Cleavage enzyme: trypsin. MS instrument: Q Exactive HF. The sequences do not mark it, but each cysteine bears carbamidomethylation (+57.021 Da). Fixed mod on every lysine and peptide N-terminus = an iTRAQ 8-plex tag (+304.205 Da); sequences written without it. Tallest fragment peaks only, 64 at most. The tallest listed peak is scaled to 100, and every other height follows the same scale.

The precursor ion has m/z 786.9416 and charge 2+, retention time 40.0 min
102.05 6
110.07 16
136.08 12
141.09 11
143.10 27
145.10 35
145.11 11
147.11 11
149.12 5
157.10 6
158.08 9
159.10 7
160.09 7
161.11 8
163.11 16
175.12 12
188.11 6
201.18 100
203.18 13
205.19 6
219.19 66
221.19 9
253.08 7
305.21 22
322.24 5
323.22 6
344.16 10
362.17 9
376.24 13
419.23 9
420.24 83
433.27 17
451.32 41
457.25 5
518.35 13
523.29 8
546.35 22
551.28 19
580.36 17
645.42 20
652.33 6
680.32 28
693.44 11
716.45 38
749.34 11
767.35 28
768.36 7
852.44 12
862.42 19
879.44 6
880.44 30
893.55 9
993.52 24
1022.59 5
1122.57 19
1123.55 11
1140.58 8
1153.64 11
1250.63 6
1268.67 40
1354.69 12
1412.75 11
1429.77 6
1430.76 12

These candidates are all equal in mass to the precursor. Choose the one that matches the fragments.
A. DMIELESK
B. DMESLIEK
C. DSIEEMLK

Select B (DMESLIEK). How many b and y ions match? 6 for A, 13 for B and 4 for C.

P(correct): 99%
Ions assigned:
m/z 102.05: E immonium
m/z 305.21: whole tag
m/z 420.24: b1
m/z 451.32: y1
m/z 523.29: a2
m/z 551.28: b2
m/z 580.36: y2
m/z 652.33: a3
m/z 680.32: b3
m/z 693.44: y3
m/z 749.34: b4-H2O
m/z 767.35: b4
m/z 852.44: a5
m/z 862.42: b5-H2O
m/z 880.44: b5
m/z 893.55: y5
m/z 993.52: b6
m/z 1022.59: y6
m/z 1122.57: b7
m/z 1153.64: y7